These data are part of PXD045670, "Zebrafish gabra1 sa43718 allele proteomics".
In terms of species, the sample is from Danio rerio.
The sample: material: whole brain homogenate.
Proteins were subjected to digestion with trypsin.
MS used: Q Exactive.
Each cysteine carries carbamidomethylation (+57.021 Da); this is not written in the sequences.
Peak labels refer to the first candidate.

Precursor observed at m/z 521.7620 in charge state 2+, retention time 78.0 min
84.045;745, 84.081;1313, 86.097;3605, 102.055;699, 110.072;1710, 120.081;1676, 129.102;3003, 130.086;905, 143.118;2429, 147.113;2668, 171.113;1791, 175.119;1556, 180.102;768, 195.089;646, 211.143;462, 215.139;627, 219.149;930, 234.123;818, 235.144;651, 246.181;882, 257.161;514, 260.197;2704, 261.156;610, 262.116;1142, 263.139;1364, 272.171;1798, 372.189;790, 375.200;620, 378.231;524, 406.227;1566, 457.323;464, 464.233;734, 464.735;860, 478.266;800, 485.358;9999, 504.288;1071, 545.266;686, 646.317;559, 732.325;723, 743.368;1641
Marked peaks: 84.045 = imm. E-H2O; 102.055 = imm. E; 143.118 = a2; 171.113 = b2; 175.119 = y1; 272.171 = y2; 372.189 = y7++; 545.266 = y5; 646.317 = y6; 743.368 = y7
Possible sequences:
1. AVEPTSGEPR: firm, 99%
Modifications: none
Chemical formula: C43H71N13O17
Mass error: +0.3 ppm
Intensity explained: 22%
Backbone bonds with an ion: 6 of 9
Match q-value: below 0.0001
Residues whose order the peaks leave open: A1-V2, S6-E8